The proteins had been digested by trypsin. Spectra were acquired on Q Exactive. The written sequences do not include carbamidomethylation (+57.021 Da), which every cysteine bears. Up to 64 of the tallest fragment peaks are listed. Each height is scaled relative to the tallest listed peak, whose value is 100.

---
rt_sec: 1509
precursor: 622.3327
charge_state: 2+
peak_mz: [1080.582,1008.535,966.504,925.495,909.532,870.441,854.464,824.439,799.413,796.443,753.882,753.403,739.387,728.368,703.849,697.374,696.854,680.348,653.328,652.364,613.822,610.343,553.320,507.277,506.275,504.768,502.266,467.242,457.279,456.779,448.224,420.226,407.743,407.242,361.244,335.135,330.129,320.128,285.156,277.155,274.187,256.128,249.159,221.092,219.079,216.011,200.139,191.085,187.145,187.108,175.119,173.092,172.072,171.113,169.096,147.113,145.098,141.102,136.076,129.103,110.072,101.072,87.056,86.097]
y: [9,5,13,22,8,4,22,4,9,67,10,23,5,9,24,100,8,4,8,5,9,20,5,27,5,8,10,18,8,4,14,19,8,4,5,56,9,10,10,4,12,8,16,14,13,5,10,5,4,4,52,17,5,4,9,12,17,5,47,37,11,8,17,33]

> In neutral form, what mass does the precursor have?
Evaluating 2 × (m/z − 1.00728) gives 1242.651 Da.

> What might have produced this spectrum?
YGNLVSGHLQR
Confidence in the match: 99%

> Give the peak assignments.
697.374 is y6; 796.443 is y7; 335.135 is b3; 175.119 is y1; 136.076 is Y immonium; 86.097 is L/I immonium; 610.343 is y5; 420.226 is a4; 87.056 is N immonium; 221.092 is b2; 448.224 is b4; 110.072 is H immonium; 285.156 is int. GNL; 169.096 is int. VS-H2O; 1080.582 is y10; 613.822 is precursor-NH3^2; 909.532 is y8; 101.072 is Q immonium; 553.320 is y4; 172.072 is int. GN; 680.348 is y6-NH3; 187.108 is int. VS

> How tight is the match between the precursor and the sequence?
Calculation gives m/z 622.3307, hence an error of +3.2 ppm.

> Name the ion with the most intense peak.
m/z 697.374 is assigned as y6, that is, the last 6 residues (SGHLQR), charge 1+.

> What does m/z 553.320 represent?
That peak, m/z 553.320, is y4: the last 4 residues (HLQR), charge 1+.